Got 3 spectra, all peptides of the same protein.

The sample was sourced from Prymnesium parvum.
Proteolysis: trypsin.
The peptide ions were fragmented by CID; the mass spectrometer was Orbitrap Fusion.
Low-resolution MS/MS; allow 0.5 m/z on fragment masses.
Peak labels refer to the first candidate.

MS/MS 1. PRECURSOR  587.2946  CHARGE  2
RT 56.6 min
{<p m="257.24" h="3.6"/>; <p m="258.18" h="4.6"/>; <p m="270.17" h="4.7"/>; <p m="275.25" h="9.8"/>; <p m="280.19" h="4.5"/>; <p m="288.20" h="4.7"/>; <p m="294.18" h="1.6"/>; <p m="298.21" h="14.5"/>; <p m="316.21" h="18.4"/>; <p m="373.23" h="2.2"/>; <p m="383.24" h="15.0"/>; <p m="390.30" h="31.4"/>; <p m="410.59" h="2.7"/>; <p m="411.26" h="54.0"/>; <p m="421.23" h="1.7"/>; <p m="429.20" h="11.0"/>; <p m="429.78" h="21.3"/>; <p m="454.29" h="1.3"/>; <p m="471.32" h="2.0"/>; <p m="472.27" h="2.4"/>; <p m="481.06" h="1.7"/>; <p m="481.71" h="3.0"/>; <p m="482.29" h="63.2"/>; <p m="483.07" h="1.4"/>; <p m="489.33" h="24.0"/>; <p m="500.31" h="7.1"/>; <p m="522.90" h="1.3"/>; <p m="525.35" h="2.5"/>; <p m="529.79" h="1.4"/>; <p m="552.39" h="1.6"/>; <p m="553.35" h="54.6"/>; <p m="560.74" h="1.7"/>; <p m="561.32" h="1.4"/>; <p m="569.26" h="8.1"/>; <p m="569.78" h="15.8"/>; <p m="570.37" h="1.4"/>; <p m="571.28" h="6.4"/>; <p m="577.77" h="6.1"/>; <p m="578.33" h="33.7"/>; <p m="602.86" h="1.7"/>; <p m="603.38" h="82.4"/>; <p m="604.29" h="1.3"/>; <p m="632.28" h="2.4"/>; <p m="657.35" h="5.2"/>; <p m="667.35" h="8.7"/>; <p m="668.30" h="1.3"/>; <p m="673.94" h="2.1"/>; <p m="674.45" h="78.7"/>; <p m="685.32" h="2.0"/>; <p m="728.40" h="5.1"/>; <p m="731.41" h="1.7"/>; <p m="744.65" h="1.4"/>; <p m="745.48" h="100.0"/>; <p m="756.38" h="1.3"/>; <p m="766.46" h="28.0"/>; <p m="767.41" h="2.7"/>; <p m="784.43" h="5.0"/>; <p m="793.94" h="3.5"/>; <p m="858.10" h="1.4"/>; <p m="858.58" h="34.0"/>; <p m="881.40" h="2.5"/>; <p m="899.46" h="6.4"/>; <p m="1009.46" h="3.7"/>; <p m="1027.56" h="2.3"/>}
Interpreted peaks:
y2	275.25
y3	390.30
y4	489.33
y5	603.38
y6	674.45
y7	745.48
y8	858.58
y8^2+	429.78
b2	316.21
b3	429.20
b4	500.31
b5	571.28
b7	784.43
b8	899.46
y2-H2O	257.24
y2-NH3	258.18
y7-NH3	728.40
b2-H2O	298.21
b3-H2O	411.26
b4-H2O	482.29
b5-H2O	553.35
b6-H2O	667.35
b7-H2O	766.46
b8-H2O	881.40
b9-H2O	1009.46
a2	288.20
precursor-H2O^2+	578.33
y5 isotope	604.29
Proposed peptide: EWIAANVDQK, confident

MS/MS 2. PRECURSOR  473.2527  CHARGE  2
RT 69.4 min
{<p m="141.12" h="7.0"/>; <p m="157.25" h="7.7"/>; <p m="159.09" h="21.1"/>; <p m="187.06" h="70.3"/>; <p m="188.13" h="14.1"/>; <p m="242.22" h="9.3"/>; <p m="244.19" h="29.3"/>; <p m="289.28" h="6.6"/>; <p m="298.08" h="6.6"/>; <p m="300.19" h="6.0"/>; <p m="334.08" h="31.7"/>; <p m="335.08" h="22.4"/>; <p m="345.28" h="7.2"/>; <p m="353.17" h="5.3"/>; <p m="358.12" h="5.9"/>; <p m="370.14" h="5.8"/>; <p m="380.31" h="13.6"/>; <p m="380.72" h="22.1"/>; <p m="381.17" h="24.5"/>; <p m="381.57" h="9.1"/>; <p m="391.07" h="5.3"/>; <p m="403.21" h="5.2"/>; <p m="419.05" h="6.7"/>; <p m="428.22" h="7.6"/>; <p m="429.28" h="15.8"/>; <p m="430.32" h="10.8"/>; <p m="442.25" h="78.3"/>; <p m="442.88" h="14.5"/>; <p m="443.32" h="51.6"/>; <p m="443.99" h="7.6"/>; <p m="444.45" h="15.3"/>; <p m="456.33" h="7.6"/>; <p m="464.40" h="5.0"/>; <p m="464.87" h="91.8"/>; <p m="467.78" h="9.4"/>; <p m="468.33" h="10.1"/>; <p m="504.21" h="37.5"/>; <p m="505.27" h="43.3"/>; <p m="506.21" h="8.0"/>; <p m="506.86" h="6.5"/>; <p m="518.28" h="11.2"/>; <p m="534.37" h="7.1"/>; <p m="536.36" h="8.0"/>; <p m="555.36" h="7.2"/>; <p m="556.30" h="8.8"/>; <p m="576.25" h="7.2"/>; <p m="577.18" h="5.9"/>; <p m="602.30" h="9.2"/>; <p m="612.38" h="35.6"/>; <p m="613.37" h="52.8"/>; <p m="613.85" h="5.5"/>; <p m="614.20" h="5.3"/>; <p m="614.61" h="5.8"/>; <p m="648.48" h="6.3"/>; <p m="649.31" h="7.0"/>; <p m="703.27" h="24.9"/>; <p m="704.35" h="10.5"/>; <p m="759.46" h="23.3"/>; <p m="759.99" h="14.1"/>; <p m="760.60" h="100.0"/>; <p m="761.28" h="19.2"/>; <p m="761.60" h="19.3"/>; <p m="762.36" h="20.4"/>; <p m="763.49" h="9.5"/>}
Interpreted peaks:
y2	244.19
y3	345.28
y4	442.25
y5	555.36
y6	612.38
y7	759.46
y7^2+	380.31
b2	187.06
b3	334.08
b4	391.07
b5	504.21
a2	159.09
precursor-H2O^2+	464.40
Proposed peptide: GEFGLPTPK, confident

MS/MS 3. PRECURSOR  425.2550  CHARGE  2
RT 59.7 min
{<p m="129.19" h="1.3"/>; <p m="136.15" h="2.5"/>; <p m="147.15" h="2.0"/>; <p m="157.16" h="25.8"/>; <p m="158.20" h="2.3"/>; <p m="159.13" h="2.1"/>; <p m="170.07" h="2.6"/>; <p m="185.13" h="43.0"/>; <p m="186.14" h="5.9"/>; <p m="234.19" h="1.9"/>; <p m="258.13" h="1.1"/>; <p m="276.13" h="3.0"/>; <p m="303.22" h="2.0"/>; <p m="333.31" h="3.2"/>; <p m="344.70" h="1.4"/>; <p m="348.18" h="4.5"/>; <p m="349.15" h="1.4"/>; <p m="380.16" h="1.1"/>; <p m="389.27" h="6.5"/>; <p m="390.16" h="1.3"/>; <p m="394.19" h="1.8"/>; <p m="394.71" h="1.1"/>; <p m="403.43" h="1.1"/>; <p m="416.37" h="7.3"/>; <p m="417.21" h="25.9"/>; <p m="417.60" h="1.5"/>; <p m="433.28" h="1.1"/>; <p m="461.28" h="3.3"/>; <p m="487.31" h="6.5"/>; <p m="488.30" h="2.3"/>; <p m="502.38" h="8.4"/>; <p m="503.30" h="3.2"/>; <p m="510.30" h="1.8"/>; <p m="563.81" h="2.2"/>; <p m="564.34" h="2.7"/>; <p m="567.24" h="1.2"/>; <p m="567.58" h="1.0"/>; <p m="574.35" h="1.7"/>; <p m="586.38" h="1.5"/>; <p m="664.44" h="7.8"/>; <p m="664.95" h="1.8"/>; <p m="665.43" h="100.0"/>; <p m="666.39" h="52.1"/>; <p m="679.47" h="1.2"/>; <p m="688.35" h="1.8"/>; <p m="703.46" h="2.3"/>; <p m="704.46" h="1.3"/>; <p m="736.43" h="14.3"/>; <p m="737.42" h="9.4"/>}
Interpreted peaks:
y2	276.13
y3	389.27
y4	502.38
y5	665.43
y5^2+	333.31
y6	736.43
b2	185.13
b3	348.18
b4	461.28
b6	703.46
a2	157.16
precursor-H2O^2+	416.37
precursor-NH3^2+	417.21
imm(Y)	136.15
y3 isotope	390.16
y4 isotope	503.30
y5 isotope	666.39
b6 isotope	704.46
Proposed peptide: LAYILEK, confident

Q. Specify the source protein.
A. Triosephosphate isomerase (AB1Y20_020169, A0AB34JWJ5).

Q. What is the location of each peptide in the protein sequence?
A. GEFGLPTPK (101-109), LAYILEK (119-125), EWIAANVDQK (201-210).

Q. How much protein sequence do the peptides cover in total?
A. They cover 26 of 262 residues (10%).